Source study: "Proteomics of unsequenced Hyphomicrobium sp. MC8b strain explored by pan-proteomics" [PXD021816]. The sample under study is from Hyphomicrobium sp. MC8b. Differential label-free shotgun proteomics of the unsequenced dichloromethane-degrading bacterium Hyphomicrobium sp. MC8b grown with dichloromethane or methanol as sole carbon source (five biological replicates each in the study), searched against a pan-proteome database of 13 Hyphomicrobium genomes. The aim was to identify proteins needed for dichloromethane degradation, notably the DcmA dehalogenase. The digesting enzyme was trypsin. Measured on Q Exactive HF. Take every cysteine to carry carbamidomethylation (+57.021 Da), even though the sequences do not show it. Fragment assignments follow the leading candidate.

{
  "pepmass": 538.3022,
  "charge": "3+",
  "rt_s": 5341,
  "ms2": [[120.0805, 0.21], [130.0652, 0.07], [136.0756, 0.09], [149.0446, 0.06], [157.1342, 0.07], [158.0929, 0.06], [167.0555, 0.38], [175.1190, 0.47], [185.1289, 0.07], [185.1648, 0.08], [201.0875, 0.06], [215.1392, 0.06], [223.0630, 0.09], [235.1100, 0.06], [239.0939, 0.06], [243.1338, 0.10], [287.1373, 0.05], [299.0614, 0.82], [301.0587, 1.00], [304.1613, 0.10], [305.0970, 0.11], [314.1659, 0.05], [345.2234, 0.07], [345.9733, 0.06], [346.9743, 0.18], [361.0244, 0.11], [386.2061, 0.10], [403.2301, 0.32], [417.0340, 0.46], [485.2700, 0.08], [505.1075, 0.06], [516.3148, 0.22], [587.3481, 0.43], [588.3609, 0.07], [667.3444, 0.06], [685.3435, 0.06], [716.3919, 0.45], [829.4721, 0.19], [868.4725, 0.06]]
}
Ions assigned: 175.1190 y1 +R; 304.1613 y2 +E; 403.2301 y3 +V; 516.3148 y4 +I; 587.3481 y5 +A; 716.3919 y6 +E; 829.4721 y7 +L; 386.2061 b4; 485.2700 b5 +V; 685.3435 b7 +EA; 158.0929 y1-NH3; 287.1373 y2-NH3; 667.3444 b7-H2O
Proposed peptide: TGLNVEAVLEAIVER
Posterior probability: 0.99
Next best: none
Calculated mass: 1611.8832 Da
Protein: Elongation factor 4 (lepA, N0AZK4)
Location: 168-182
Order not fixed by the main ion series: T1-N4, E6-A7